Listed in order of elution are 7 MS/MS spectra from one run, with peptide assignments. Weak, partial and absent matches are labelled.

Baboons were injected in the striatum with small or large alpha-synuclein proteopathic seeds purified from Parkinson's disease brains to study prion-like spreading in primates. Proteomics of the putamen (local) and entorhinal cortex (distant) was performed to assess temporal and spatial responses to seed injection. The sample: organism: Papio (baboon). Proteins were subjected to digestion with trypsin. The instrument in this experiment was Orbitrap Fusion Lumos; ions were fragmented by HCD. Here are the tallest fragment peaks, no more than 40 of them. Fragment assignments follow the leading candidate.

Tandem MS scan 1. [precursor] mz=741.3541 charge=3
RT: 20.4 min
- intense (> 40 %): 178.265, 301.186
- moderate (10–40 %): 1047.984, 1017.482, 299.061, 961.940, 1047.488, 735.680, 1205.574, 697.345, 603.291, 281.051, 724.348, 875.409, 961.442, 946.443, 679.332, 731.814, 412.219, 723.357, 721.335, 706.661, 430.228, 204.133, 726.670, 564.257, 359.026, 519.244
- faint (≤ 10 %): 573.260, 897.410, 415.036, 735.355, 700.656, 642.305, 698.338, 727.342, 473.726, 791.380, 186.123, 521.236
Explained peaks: [(204.133, "y2 +GK"), (301.186, "y3 +P"), (430.228, "y4 +E"), (519.244, "y10^2"), (1205.574, "y12 +PA"), (603.291, "y12^2"), (1047.488, "y22^2"), (186.123, "b2 +KG"), (875.409, "b9"), (946.443, "b10 +A"), (473.726, "b10^2"), (1017.482, "b11 +A"), (961.442, "b20^2"), (412.219, "y4-H2O"), (735.355, "p-H2O^3"), (735.680, "p-NH3^3"), (961.940, "b20^2 iso1"), (1047.984, "y22^2 iso1")]
Sequences that fit:
1. KGEGTTATEAAPATGSKPDEPGK and a sodium ion in place of a proton (+21.982 Da), position not fixed by the fragments [tentative, 40%]

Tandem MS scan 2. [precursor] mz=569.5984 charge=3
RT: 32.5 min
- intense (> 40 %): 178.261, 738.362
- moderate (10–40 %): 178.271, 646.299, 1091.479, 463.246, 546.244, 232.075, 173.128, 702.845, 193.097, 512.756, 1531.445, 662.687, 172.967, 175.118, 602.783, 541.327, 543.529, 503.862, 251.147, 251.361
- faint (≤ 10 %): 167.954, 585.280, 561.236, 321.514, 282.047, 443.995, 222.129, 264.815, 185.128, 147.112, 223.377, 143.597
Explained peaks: [(147.112, "y1 +K"), (1091.479, "y9"), (546.244, "y9^2"), (602.783, "y10^2 +I"), (646.299, "y11^2 +S"), (702.845, "y12^2 +L"), (738.362, "y13^2 +A"), (232.075, "b2 +AC[Carbamidomethyl]")]
Sequences that fit:
1. AC[Carbamidomethyl]ALSIEESC[Carbamidomethyl]RPGD[Methyl]K [speculative, 10%]
2. AC[Carbamidomethyl]ALSIEE[Methyl]SC[Carbamidomethyl]RPGDK [speculative, 10%]
3. AC[Carbamidomethyl]ALSIE[Methyl]ESC[Carbamidomethyl]RPGDK [speculative, 10%]
4. AC[Carbamidomethyl]ALSIEESC[Carbamidomethyl]R[Methyl]PGDK [speculative, 10%]
Too few site-determining ions to place the modification firmly.

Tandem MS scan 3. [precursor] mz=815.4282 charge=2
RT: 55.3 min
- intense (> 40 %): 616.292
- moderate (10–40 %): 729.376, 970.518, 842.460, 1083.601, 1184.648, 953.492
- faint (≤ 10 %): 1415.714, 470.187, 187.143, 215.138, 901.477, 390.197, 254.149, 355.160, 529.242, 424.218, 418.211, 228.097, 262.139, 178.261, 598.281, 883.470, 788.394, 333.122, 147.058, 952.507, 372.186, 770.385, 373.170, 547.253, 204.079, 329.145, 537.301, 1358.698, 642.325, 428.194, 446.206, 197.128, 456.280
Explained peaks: [(262.139, "y2 +DK"), (390.197, "y3 +Q"), (616.292, "y5 +PE"), (729.376, "y6 +L"), (842.460, "y7 +L"), (970.518, "y8 +Q"), (1083.601, "y9 +I"), (1184.648, "y10 +T"), (1358.698, "y11 +C[Propionamide]"), (1415.714, "y12 +G"), (215.138, "b2 +LT"), (446.206, "b4 +GC[Propionamide]"), (547.253, "b5 +T"), (788.394, "b7 +IQ"), (901.477, "b8 +L"), (372.186, "y3-H2O"), (373.170, "y3-NH3"), (598.281, "y5-H2O"), (952.507, "y8-H2O"), (953.492, "y8-NH3"), (197.128, "b2-H2O"), (254.149, "b3-H2O"), (428.194, "b4-H2O"), (529.242, "b5-H2O"), (642.325, "b6-H2O"), (770.385, "b7-H2O"), (883.470, "b8-H2O"), (187.143, "a2"), (418.211, "a4"), (333.122, "int(TGC[Propionamide])"), (355.160, "int(PEQ)"), (456.280, "int(TIQL)"), (470.187, "int(PEQD)")]
Sequences that fit:
1. LTGC[Propionamide]TIQLLPEQDK [good, 90%]
Modified residues: propionamide on C4
Formula: C70H120N18O24S
Theoretical neutral mass: 1628.8444 Da
Source protein: Microtubule associated protein 1A (MAP1A, A0A096NSP2)
Position in protein: 1083-1096

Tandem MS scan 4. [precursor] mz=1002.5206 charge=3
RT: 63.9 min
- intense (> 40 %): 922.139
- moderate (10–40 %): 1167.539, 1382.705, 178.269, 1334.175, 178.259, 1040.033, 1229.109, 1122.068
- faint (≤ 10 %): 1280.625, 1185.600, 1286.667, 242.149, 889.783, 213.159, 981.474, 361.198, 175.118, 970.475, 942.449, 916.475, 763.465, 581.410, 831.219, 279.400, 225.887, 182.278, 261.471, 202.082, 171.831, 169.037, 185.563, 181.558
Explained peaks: [(175.118, "y1 +R"), (1040.033, "y19^2"), (1185.600, "y21^2 +QY"), (1229.109, "y22^2 +S"), (1334.175, "y24^2 +PL"), (889.783, "y24^3"), (1382.705, "y25^2 +P"), (922.139, "y25^3"), (242.149, "b2 +LQ")]
Sequences that fit:
1. LQPPLSQYSVQALRPGSC[Carbamidomethyl]YE[Methyl]VSVSAVR [speculative, 20%]
2. LQPPLSQYSVQALR[Methyl]PGSC[Carbamidomethyl]YEVSVSAVR [speculative, 15%]
Too few site-determining ions to place the modification firmly.

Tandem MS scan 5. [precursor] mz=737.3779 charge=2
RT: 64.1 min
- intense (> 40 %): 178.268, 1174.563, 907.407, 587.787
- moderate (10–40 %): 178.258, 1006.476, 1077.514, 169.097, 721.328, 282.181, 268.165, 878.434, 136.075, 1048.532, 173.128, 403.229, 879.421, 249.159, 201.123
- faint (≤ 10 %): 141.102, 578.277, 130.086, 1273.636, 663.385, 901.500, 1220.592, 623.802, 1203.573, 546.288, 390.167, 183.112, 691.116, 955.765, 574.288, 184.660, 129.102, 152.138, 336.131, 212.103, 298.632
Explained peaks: [(721.328, "y6"), (907.407, "y7 +W"), (1006.476, "y8 +V"), (1077.514, "y9 +A"), (1174.563, "y10 +P"), (587.787, "y10^2"), (1273.636, "y11 +V"), (201.123, "b2 +IS"), (183.112, "b2-H2O"), (282.181, "b3-H2O"), (173.128, "a2"), (141.102, "int(PA-CO)"), (169.097, "int(PA)"), (268.165, "int(VPA)")]
Sequences that fit:
1. ISVPAVWC[Carbamidomethyl]TVGRD[Methyl] [tentative, 50%]
2. ISVPAVWC[Carbamidomethyl]TVGR[Methyl]D [speculative, 35%]
Too few site-determining ions to place the modification firmly.
Source protein: N-terminal EF-hand calcium-binding protein 2 (NECAB2, A0A2I3LJM5)
Position in protein: 374-386

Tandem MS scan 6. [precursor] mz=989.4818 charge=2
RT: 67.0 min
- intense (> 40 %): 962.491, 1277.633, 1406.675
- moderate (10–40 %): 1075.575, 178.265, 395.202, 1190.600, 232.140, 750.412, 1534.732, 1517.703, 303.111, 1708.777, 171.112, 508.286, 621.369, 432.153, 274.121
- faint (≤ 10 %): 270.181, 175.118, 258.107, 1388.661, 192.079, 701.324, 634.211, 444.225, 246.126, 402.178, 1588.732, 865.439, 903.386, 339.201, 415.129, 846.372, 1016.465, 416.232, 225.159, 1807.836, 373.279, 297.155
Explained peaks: [(175.118, "y1 +R"), (232.140, "y2 +G"), (395.202, "y3 +Y"), (508.286, "y4 +L"), (621.369, "y5 +L"), (750.412, "y6 +E"), (865.439, "y7 +D"), (962.491, "y8 +P"), (1075.575, "y9 +L"), (1190.600, "y10 +D"), (1277.633, "y11 +S"), (1406.675, "y12 +E"), (1534.732, "y13 +Q"), (1708.777, "y14 +C[Propionamide]"), (1807.836, "y15 +V"), (171.112, "b2 +AV"), (270.181, "b3 +V"), (444.225, "b4 +C[Propionamide]"), (701.324, "b6 +QE"), (903.386, "b8 +SD"), (1016.465, "b9 +L"), (1388.661, "y12-H2O"), (1517.703, "y13-NH3"), (846.372, "y14-NH3^2"), (416.232, "a4"), (246.126, "int(VC[Propionamide]-CO)"), (258.107, "int(QE)"), (274.121, "int(VC[Propionamide])"), (303.111, "int(C[Propionamide]Q)"), (402.178, "int(VC[Propionamide]Q)"), (432.153, "int(C[Propionamide]QE)")]
Sequences that fit:
1. AVVC[Propionamide]QESDLPDELLYGR [good, 90%]
Modified residues: propionamide on C4
Formula: C85H136N22O30S
Theoretical neutral mass: 1976.9513 Da
Source protein: LanC-like protein 2 (LANCL2, A0A096NW13)
Position in protein: 184-200

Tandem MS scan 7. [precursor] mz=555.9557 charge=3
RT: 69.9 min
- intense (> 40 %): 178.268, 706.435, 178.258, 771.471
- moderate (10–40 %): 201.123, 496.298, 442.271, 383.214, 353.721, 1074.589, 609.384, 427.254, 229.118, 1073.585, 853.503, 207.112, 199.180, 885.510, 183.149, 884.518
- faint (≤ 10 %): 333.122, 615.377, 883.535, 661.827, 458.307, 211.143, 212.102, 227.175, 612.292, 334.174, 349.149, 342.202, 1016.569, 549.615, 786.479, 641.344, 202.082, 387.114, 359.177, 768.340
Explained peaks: [(383.214, "y3 +AHR"), (496.298, "y4 +I"), (609.384, "y5 +L"), (706.435, "y6 +P"), (353.721, "y6^2"), (853.503, "y7 +F"), (427.254, "y7^2"), (1016.569, "y8 +Y"), (1073.585, "y9 +G"), (349.149, "b3 +FSN"), (207.112, "a2"), (333.122, "int(SNM)"), (334.174, "int(LGY)"), (359.177, "int(NML)"), (1074.589, "y9 iso1")]
Sequences that fit:
1. FSNMLGYFPLIAHR [fair, 75%]